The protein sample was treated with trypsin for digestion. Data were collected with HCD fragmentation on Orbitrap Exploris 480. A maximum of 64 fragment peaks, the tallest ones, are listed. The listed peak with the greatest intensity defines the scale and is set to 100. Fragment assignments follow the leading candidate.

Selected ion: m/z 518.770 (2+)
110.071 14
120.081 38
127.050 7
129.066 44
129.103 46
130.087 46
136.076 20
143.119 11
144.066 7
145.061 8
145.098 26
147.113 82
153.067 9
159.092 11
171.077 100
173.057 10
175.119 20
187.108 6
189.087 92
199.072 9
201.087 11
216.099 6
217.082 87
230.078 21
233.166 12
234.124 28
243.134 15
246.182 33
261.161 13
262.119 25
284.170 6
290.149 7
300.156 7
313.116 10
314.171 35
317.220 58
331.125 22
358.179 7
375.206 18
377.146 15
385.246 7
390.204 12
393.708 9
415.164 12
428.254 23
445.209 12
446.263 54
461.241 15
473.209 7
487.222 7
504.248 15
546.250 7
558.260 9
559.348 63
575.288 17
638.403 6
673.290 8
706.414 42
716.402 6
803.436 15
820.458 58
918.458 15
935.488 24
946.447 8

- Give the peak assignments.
  imm F = 120.081; y(1)-H2O = 129.103; y(1)-NH3 = 130.087; y(1) = 147.113; a(2) = 189.087; b(2)-H2O = 199.072; int. EA = 201.087; b(2) = 217.082; int. DN = 230.078; int. FL-CO = 233.166; int. NF-CO = 234.124; int. LE = 243.134; y(2) = 246.182; int. FL = 261.161; int. NF = 262.119; int. EAV = 300.156; b(3)-H2O = 313.116; int. LEA = 314.171; y(3) = 317.220; b(3) = 331.125; int. NFL = 375.206; int. DNF = 377.146; int. FLE = 390.204; y(4)-H2O = 428.254; y(4) = 446.263; int. FLEA = 461.241; int. NFLE = 504.248; y(5) = 559.348; y(6) = 706.414; y(7)-NH3 = 803.436; y(7) = 820.458; y(8)-NH3 = 918.458; y(8) = 935.488

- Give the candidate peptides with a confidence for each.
  TDNFLEAVK
How sure: 99%

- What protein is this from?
  Carboxylic ester hydrolase (101740845, A0A8R2AIW5), residues 253 to 261; number of other genes with the same peptide: 1.

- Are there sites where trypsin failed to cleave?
  It has none.